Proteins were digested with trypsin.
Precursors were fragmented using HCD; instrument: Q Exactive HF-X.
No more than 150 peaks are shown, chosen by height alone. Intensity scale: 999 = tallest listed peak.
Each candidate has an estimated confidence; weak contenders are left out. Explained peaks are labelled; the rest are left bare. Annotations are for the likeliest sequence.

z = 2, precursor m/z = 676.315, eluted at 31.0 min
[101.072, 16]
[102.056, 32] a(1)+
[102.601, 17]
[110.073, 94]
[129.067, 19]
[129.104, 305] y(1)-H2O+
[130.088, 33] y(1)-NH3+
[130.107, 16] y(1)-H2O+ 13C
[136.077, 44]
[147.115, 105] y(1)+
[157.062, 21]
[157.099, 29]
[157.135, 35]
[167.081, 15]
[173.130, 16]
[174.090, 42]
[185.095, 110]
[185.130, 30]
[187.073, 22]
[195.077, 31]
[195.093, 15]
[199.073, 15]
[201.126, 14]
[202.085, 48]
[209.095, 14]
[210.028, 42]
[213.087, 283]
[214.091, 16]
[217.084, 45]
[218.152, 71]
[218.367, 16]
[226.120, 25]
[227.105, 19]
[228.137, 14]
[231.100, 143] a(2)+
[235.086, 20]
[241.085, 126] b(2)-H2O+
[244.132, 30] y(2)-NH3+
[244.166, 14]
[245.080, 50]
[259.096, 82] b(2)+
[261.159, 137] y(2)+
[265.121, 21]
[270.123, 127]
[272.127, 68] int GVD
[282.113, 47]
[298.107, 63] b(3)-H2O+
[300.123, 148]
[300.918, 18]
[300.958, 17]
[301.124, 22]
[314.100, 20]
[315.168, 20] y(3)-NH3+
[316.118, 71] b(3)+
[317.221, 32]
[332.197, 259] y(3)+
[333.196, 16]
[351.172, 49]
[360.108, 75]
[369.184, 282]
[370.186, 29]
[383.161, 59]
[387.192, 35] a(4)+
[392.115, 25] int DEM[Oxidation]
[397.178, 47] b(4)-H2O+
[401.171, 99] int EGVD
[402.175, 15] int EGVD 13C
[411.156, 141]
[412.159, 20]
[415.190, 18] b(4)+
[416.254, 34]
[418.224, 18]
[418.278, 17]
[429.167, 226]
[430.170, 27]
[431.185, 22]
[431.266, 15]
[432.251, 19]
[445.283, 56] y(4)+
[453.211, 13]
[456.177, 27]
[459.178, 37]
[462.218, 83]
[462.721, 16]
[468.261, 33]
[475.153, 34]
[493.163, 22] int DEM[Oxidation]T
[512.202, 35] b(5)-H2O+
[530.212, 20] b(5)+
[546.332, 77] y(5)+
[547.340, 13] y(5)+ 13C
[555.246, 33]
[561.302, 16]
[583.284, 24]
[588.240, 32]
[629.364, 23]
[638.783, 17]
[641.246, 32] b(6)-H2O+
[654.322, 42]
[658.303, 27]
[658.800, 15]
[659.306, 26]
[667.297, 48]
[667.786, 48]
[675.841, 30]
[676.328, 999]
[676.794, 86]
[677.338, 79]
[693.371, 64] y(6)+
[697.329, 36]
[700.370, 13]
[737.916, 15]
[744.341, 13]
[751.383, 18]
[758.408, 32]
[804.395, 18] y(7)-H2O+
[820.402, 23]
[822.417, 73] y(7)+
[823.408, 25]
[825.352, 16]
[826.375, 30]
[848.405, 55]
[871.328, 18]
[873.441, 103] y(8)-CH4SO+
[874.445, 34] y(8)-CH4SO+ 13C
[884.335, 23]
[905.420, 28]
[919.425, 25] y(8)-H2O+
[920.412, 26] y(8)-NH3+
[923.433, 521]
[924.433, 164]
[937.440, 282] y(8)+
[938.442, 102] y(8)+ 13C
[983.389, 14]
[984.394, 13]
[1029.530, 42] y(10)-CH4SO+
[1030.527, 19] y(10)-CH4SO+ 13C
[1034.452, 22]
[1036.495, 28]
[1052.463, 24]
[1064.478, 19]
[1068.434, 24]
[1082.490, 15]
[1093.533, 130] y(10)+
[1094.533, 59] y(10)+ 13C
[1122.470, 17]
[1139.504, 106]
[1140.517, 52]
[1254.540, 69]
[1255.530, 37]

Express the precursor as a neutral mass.
M = (m/z − 1.00728) × 2 = 1350.615 Da.

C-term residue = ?
K (lysine).

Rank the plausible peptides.
EEGVDEM[Oxidation]TIANK
Posterior probability: 0.99

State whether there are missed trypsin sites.
No missed cleavages.

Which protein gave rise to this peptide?
Cysteine--tRNA ligase (cysS, A0AB35FZW8, Leuconostoc gelidum), residues 80 to 91; number of other genes with the same peptide: 1.

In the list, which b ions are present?
b2, b3, b4 and b5.

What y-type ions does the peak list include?
y1, y2, y3, y4, y5, y6, y7, y8 and y10.